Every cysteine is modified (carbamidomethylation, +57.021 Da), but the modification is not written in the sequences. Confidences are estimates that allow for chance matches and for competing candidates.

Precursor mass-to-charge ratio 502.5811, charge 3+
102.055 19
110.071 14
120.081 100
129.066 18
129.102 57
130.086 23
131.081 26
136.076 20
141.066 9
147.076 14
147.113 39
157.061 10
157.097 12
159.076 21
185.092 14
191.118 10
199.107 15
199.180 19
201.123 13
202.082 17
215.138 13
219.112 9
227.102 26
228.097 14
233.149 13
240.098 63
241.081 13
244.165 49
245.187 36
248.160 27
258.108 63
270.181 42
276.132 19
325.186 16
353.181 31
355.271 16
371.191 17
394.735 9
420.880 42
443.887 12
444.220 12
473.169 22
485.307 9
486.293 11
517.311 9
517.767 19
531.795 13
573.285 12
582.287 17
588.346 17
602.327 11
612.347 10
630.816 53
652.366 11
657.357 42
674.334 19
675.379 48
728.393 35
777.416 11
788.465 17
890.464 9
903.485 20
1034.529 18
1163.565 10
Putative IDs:
  ASSPEMDISADRVK [0.99]
Molecular formula: C61H104N18O24S; Calculated mass: 1504.7192 Da; Error: +1.5 ppm; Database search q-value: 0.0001; Protein match: Nesprin-1 (SYNE1, Q8NF91); Position in protein: 1678-1691; Precursor neutral mass: 1504.721 Da; Order taken from the database: A1-S2, D11-V13
Peak annotations:
- 129.102: y1-H2O+
- 630.816: y11++
- 675.379: y6+
- 420.880: y11+++
- 147.113: y1+
- 131.081: a2+
- 130.086: y1-NH3+
- 473.169: int. PEMD
- 159.076: b2+
- 903.485: y8+
- 102.055: immonium E
- 517.767: y9++
- 674.334: y12++
- 1034.529: y9+
- 588.346: y5+
- 788.465: y7+
- 582.287: y10++
- 228.097: b3-H2O+
- 573.285: y10-H2O++
- 1163.565: y10+
- 517.311: y4+
- 141.066: b2-H2O+
- 394.735: y7++
Likely co-fragmented peptide: AGFAGDQIPK (2+), giving b2+ 129.066, y2+ 244.165, b3+ 276.132, y4+ 485.307, y6+ 657.357, y7+ 728.393

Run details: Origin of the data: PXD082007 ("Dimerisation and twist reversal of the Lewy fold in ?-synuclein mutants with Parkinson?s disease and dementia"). The analysed material came from Homo sapiens. Sarkosyl-insoluble pellets dissolved in hexafluoroisopropanol, dried, reduced/alkylated in urea, digested with Lys-C then trypsin, desalted on C18/Poros R3 stage tips; label-free LC-MS/MS on Q Exactive Plus Orbitrap. Sample conditions: material: brain; extract: sarkosyl-insoluble fraction; method: label-free LC-MS/MS, Q Exactive Plus. Proteins were cut into peptides with trypsin. Fragmentation by HCD.